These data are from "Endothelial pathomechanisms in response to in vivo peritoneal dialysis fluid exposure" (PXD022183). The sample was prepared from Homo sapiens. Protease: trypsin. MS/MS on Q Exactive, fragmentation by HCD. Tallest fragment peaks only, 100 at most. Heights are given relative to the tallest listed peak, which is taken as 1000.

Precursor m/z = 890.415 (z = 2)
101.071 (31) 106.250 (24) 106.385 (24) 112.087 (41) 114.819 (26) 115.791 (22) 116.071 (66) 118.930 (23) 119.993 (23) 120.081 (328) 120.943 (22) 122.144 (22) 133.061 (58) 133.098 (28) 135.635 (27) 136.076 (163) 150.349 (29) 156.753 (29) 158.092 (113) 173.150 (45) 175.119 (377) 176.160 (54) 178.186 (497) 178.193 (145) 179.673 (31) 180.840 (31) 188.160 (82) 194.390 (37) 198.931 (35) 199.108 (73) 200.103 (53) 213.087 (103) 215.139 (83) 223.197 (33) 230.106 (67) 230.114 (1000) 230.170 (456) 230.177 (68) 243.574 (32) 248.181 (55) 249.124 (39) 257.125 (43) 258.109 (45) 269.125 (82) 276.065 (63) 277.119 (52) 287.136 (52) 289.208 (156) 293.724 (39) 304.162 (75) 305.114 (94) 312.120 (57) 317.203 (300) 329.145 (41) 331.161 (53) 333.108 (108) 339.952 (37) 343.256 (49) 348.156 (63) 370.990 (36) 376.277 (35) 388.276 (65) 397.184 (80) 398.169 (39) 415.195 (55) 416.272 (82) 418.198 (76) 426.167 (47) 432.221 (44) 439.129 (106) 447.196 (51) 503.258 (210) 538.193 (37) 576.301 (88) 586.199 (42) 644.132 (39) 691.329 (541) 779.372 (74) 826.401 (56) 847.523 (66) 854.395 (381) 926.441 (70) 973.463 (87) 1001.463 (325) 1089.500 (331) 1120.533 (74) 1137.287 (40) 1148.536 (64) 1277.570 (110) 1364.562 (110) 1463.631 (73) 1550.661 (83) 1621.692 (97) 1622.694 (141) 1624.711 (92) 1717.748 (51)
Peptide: (tmt)-SVC(cam)DYFFEAQER
How sure: confident, 99%
Runners-up: none in contention
Modified residues: a TMT 6/10/11-plex tag on the N-terminus and carbamidomethylation on C3
Formula: C76[13C]4H115N18[15N]O25S
Monoisotopic mass: 1778.8137 Da
Species: Homo sapiens
Observed mass: 1778.815 Da
Annotation:
* 175.119 = y1+
* 304.162 = y2+
* 432.221 = y3+
* 503.258 = y4+
* 779.372 = y6+
* 926.441 = y7+
* 1089.500 = y8+
* 1364.562 = y10+
* 1463.631 = y11+
* 317.203 = b1+
* 416.272 = b2+
* 576.301 = b3+
* 691.329 = b4+
* 854.395 = b5+
* 1001.463 = b6+
* 1148.536 = b7+
* 1277.570 = b8+
* 158.092 = y1-NH3+
* 287.136 = y2-NH3+
* 415.195 = y3-NH3+
* 289.208 = a1+
* 388.276 = a2+
* 826.401 = a5+
* 973.463 = a6+
* 1120.533 = a7+
* 200.103 = int. AQ
* 230.114 = int. QE-CO
* 249.124 = int. FE-CO
* 258.109 = int. QE
* 276.065 = int. C(cam)D
* 277.119 = int. FE
* 329.145 = int. EAQ
* 348.156 = int. FEA
* 426.167 = int. DYF
* 439.129 = int. C(cam)DY
* 586.199 = int. C(cam)DYF
* 101.071 = Imm-Q
* 112.087 = Imm-R-NH3
* 120.081 = Imm-F
* 136.076 = Imm-Y
* 230.170 = cleaved tag